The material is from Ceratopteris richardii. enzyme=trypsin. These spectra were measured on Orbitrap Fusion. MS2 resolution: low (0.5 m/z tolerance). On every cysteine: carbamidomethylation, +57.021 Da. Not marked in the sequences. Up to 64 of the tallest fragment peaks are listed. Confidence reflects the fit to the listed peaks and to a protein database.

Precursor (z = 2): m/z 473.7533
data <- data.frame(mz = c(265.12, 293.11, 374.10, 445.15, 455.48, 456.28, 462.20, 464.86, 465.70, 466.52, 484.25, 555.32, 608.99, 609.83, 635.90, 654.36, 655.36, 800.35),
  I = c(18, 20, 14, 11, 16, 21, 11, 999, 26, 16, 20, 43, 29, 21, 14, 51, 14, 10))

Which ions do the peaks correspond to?
265.12 -> a2 | 293.11 -> b2 | 374.10 -> b3-H2O | 445.15 -> b4-H2O | 464.86 -> precursor-H2O(2+) | 484.25 -> y4 | 555.32 -> y5 | 654.36 -> y6 | 655.36 -> y6 M+1

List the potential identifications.
EYVASLHK (almost certain, 99%)

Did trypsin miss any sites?
Missed sites: 0.

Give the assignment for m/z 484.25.
m/z 484.25 is assigned as y4, that is, the last 4 residues (SLHK), charge 1+.

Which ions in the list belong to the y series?
y4, y5 and y6.

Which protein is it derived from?
Uncharacterized protein (KP509_26G047300, A0A8T2RKF7), residues 150 to 157.